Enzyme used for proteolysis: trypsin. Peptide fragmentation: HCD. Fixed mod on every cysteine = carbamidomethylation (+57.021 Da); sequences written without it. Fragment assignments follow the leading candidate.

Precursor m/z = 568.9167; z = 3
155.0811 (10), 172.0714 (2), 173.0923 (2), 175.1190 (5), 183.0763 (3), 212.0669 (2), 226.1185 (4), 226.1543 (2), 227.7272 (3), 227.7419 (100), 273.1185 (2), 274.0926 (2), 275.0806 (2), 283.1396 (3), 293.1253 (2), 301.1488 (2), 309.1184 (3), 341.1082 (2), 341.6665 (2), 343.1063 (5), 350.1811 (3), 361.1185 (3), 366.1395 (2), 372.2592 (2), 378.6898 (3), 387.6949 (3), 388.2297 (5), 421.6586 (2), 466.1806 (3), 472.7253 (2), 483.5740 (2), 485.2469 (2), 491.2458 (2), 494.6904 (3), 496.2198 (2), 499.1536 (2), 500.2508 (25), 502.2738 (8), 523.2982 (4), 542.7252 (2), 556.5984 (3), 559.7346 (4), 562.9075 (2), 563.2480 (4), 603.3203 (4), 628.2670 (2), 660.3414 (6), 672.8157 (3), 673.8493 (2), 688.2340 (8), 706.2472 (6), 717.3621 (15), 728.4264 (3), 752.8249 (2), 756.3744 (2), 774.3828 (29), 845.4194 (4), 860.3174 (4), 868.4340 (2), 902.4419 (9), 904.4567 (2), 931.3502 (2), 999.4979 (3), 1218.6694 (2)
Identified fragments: PG internal 155.0811, NG internal 172.0714, a(2) 173.0923, y(1) 175.1190, b(2)-H2O 183.0763, PGA internal 226.1185, GTN internal 273.1185, CGG internal 275.0806, PGAG internal 283.1396, b(3)-H2O 343.1063, y(8)-H2O(2+) 350.1811, b(3) 361.1185, y(9)-H2O(2+) 378.6898, y(9)(2+) 387.6949, y(4) 388.2297, y(5)-NH3 485.2469, y(12)-H2O(2+) 491.2458, y(12)(2+) 500.2508, y(5) 502.2738, precursor-H2O(3+) 562.9075, y(6) 603.3203, y(7) 660.3414, y(17)(2+) 672.8157, b(8)-H2O 688.2340, b(8) 706.2472, y(8) 717.3621, y(18)(2+) 752.8249, y(9)-H2O 756.3744, y(9) 774.3828, y(10) 845.4194, b(10) 860.3174, y(11) 902.4419, b(11) 931.3502, y(12) 999.4979
Best candidate: EACGGSGSPGAGGGTNGGVR
Certainty: 0.99
PTMs: only the fixed ones; Mass error: +0.1 ppm; Share of listed intensity explained: 53%; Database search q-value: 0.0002; Observed mass: 1703.728 Da; Residues the ladder does not order: E1-A2, G4-S8, G17-V19